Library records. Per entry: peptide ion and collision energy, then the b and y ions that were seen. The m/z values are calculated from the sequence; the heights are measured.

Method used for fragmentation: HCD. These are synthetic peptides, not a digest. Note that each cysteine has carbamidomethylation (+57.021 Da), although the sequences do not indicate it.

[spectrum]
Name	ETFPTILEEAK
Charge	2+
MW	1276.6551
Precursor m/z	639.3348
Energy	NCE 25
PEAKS
231.0975 [12] [b2] | 347.1925 [9] [y3] | 378.1660 [4] [b3] | 450.7555 [63] [y8^2] | 476.2351 [12] [y4]
524.2897 [36] [y9^2] | 589.3192 [26] [y5] | 689.3505 [2] [b6] | 702.4033 [10] [y6] | 802.4345 [1] [b7]
803.4509 [13] [y7] | 900.5037 [100] [y8] | 931.4771 [1] [b8] | 1047.5721 [21] [y9] | 1148.6198 [1] [y10]

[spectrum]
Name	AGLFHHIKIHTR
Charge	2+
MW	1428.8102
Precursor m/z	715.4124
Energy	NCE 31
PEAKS
175.1190 [31] [y1] | 242.1499 [20] [b3] | 276.1666 [9] [y2] | 389.2183 [4] [b4] | 413.2256 [20] [y3]
452.7774 [21] [y7^2] | 521.3069 [57] [y8^2] | 526.2772 [32] [b5] | 577.8327 [3] [b10^2] | 594.8411 [26] [y9^2]
651.3831 [7] [y10^2] | 654.4045 [45] [y5] | 663.3362 [35] [b6] | 679.8939 [6] [y11^2] | 767.4886 [53] [y6]
776.4202 [19] [b7] | 904.5475 [100] [y7] | 1017.5992 [5] [b9] | 1041.6064 [27] [y8] | 1154.6582 [4] [b10]
1188.6749 [4] [y9]

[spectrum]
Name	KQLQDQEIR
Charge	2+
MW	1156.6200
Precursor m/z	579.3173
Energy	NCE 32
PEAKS
175.1190 [23] [y1] | 257.1608 [10] [b2] | 288.2030 [14] [y2] | 370.2449 [8] [b3] | 417.2456 [4] [y3]
545.3042 [28] [y4] | 613.3304 [5] [b5] | 660.3311 [27] [y5] | 788.3897 [43] [y6] | 870.4316 [4] [b7]
901.4738 [100] [y7] | 983.5156 [4] [b8] | 1029.5323 [49] [y8]